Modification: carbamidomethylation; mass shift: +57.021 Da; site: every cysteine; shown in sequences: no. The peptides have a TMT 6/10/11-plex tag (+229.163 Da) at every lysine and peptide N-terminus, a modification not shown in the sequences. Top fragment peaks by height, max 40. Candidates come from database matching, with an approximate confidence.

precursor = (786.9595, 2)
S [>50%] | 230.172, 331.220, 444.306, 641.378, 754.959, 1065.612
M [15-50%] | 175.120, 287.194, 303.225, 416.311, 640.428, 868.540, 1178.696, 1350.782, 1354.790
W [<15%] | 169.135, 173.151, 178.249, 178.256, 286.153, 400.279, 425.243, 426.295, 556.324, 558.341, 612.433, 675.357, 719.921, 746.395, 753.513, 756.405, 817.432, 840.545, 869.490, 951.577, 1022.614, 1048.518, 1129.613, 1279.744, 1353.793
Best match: TLPVLDM(ox)ALAQR (99%)
Molecular formula: C66[13C]4H122N17[15N]O20S
Error: +8.7 ppm
Protein: Probable butyrate:acetyl-CoA coenzyme A-transferase (Dhaf_4529, B8FWN2)
Position in protein: 36-47
Cleavage: one end was not made by the enzyme
Peaks accounted for:
- 175.120: y1
- 230.172: tag ion
- 286.153: y2-17
- 303.225: a1
- 331.220: b1
- 416.311: a2
- 425.243: int(PVLD)
- 426.295: b2-18
- 444.306: b2
- 558.341: y5
- 612.433: a4
- 640.428: b4
- 641.378: y6-64
- 753.513: b5
- 754.959: parent-64^2
- 756.405: y7-64
- 840.545: a6
- 868.540: b6
- 869.490: y8-64
- 951.577: b7-64
- 1022.614: b8-64
- 1065.612: y10-64
- 1129.613: y10
- 1178.696: y11-64

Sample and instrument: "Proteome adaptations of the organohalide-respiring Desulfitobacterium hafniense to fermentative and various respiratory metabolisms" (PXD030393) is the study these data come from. Sample species: Desulfitobacterium hafniense DCB-2. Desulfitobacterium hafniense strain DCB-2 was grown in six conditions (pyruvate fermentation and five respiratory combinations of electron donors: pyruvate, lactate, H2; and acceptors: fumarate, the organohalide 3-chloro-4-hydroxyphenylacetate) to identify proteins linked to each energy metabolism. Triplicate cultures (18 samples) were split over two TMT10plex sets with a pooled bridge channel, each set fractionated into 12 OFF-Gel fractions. The sample: strain: DCB-2; material: cells; extract: OFF-Gel peptide fraction; fraction: 07. Enzyme used for proteolysis: trypsin. Instrument: Orbitrap Fusion Lumos, HCD.